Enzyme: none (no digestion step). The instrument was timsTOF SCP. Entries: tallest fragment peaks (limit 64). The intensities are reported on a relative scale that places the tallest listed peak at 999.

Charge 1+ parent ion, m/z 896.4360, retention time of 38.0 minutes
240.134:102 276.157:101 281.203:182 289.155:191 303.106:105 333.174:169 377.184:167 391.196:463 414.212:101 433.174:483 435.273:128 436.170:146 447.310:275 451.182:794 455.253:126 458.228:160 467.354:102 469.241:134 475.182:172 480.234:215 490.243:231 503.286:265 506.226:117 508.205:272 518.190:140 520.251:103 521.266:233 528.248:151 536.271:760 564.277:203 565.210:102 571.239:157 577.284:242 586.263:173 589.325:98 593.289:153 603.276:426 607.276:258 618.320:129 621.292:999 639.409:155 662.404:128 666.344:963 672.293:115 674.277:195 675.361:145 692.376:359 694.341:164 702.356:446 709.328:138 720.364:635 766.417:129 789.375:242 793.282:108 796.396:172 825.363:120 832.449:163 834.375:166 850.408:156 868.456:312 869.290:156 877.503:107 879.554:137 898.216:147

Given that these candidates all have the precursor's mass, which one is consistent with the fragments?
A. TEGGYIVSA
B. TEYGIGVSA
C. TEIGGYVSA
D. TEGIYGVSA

B - TEYGIGVSA. b and y ions matched: 5 for A, 8 for B, 5 for C and 6 for D.

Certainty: 0.99
Fragment annotation: 621.29 is b6; 666.34 is y7; 451.18 is b4; 536.27 is a5; 720.36 is b7; 433.17 is b4-H2O; 391.20 is int. YGIG; 702.36 is b7-H2O; 603.28 is b6-H2O; 692.38 is a7; 503.29 is y6; 789.38 is b8-H2O; 564.28 is b5; 333.17 is y4; 593.29 is a6; 276.16 is y3